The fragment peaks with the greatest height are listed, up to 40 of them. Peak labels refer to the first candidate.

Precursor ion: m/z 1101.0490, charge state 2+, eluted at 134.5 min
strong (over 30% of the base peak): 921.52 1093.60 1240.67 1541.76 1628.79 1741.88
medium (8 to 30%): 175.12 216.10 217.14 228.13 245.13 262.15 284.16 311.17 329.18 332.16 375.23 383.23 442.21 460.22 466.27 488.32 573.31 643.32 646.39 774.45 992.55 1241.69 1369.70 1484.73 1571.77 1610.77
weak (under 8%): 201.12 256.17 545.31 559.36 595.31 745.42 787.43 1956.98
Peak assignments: y1 +R 175.12, y2 +S 262.15, y3 +I 375.23, y4 +I 488.32, y5 +A 559.36, y6 +S 646.39, y7 +Q 774.45, y8 +F 921.52, y9 +A 992.55, y10 +T 1093.60, y11 +F 1240.67, y12 +E 1369.70, y13 +D 1484.73, y14 +G 1541.76, y15 +S 1628.79, y16 +L 1741.88, b2 +ML 245.13, b3 +S 332.16, b4 +Q 460.22, b5 +L 573.31, y15-H2O 1610.77, b4-H2O 442.21, a2 217.14, a5 545.31, int. LS 201.12, int. SQ 216.10, int. LSQ-H2O 311.17, int. LSQ 329.18
Top candidate: MLSQLSGDEFTAFQSAIISR
Posterior probability: 99%
Lower-ranked matches: none in contention
Bond coverage: 18 of 19

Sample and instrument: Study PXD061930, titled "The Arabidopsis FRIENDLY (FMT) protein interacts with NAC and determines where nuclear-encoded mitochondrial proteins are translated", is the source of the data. The sample under study is from Arabidopsis thaliana. The study asks which proteins are near the Arabidopsis FRIENDLY (FMT) protein during translation, using TurboID proximity labelling. Seedlings expressing Turbo-FMT or the Turbo-YFP control were labelled with biotin, with or without prior cycloheximide to block translation. Biotinylated proteins were purified and identified by LC-MS/MS. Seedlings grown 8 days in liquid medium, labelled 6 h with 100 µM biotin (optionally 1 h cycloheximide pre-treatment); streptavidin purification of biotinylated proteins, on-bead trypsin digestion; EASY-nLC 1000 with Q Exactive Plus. Recorded for this sample: material: seedlings; time: 8 days growth, 6 h biotin labelling; medium: liquid medium; extract: streptavidin-purified biotinylated proteins, on-bead trypsin digest. The enzyme used for digestion was trypsin. The instrument used was Q Exactive Plus.